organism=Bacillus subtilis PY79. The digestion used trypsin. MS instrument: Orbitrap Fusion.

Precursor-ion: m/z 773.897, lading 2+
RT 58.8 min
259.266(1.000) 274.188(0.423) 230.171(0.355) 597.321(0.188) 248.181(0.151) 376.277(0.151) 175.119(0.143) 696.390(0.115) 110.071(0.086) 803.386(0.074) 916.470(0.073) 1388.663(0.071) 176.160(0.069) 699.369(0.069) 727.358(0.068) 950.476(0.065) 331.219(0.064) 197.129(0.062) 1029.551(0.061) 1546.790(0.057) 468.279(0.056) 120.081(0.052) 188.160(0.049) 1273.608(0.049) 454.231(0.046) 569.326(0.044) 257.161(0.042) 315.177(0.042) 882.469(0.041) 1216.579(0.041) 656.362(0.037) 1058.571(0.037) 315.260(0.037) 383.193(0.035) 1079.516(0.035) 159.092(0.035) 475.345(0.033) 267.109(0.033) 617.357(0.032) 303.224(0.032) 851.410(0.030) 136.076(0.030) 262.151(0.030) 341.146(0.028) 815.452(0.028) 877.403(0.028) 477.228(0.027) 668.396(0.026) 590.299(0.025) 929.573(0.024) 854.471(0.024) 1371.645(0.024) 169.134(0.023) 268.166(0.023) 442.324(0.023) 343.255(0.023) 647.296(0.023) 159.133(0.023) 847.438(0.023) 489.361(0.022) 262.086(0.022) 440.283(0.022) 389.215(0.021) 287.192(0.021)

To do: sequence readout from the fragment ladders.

Precursor m/z = 773.897, charge = 2+, neutral mass = 1545.779 Da.

Take water plus a proton (19.018) as the start and read the y series from the C-terminus:
y1 175.119: +156.101 = R
y2 274.188: +99.069 = V
y3 389.215: +115.027 = D
y 851.410: +462.195 = residues left unassigned
y 950.476: +99.066 = V
y 1079.516: +129.040 = E
y 1216.579: +137.063 = H
Delta mass, final y ion to intact peptide (MH+): 330.21 = T with the terminal +229.16

The b ladder begins at 1.007 (a proton) and is read from the N-terminus:
b1 331.219: +330.212 = T with the terminal +229.16
b2 468.279: +137.060 = H
b3 597.321: +129.042 = E
b4 696.390: +99.069 = V
b5 882.469: +186.079 = W
b 1273.608: +391.139 = residues left unassigned
Gap from the last b ion to MH+ - H2O: 255.17 = a gap that could be R + V

From b 882.469, y 389.215 and the neutral mass: 276.11 = a gap that could be E + F

Reading, N- to C-terminus: [+229.1629]-THEVW[gap 276.11]DVR (unresolved stretches are given as masses).

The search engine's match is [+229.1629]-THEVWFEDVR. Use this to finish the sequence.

- FE: calculated 276.111, observed 276.11
Calculated mass 1545.778 Da; observed 1545.779 Da.

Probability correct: 99%
Assignments:
mz,ion
175.119,y1
274.188,y2
389.215,y3
851.410,y6
950.476,y7
1079.516,y8
1216.579,y9
331.219,b1
468.279,b2
597.321,b3
696.390,b4
882.469,b5
1273.608,b8
257.161,y2-NH3
303.224,a1
440.283,a2
569.326,a3
668.396,a4
854.471,a5
1546.790,parent
110.071,imm(H)
120.081,imm(F)
159.092,imm(W)
230.171,cleaved tag